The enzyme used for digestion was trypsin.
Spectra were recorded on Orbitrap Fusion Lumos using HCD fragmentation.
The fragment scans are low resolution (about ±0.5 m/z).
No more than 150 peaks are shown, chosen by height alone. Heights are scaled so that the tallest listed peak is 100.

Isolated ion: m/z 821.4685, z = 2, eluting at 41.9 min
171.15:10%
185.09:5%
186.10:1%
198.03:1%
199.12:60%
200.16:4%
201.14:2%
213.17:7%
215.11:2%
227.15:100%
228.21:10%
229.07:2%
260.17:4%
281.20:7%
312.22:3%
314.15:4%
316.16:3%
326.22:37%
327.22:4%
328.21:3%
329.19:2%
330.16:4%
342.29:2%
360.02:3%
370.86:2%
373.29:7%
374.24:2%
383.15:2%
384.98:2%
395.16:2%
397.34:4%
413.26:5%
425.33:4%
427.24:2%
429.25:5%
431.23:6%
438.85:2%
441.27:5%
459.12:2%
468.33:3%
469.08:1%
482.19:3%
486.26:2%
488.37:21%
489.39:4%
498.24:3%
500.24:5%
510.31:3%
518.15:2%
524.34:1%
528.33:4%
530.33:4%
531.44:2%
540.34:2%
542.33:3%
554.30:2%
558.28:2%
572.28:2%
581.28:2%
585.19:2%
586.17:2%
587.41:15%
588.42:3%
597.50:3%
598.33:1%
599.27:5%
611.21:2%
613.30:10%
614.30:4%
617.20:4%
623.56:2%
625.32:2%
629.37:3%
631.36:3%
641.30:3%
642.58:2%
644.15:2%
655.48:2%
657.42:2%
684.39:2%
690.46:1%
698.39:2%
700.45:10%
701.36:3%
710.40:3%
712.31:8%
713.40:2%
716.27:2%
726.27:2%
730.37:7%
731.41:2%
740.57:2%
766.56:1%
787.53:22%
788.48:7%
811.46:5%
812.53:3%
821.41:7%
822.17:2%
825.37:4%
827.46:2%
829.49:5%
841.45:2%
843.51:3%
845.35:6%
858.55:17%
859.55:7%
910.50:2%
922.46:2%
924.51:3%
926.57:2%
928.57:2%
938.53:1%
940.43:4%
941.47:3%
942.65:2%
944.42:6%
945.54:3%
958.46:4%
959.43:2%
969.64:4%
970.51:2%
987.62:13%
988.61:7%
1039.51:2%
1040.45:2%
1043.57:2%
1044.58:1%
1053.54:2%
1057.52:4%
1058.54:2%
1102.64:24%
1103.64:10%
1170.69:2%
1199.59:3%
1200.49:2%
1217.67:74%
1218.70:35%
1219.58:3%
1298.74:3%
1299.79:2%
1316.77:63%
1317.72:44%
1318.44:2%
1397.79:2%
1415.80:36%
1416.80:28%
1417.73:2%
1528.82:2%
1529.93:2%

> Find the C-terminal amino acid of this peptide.
Lysine (K).

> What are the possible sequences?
{"ILVVDDEASIVDLIK": 0.99}

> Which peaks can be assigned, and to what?
199.12	a2
227.15	b2
260.17	y2
326.22	b3
373.29	y3
374.24	y3 isotope
397.34	a4
425.33	b4
488.37	y4
489.39	y4 isotope
587.41	y5
588.42	y5 isotope
700.45	y6
701.36	y6 isotope
787.53	y7
788.48	y7 isotope
858.55	y8
859.55	y8 isotope
924.51	b9-H2O
969.64	y9-H2O
987.62	y9
988.61	y9 isotope
1102.64	y10
1103.64	y10 isotope
1199.59	y11-H2O
1200.49	y11-H2O isotope
1217.67	y11
1218.70	y11 isotope
1298.74	y12-H2O
1316.77	y12
1317.72	y12 isotope
1415.80	y13
1416.80	y13 isotope

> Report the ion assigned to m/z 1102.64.
The signal at m/z 1102.64 is annotated y10: the last 10 residues (DEASIVDLIK), charge 1+.

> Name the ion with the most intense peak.
The peak at m/z 227.15 belongs to b2, i.e. the first 2 residues (IL), charge 1+.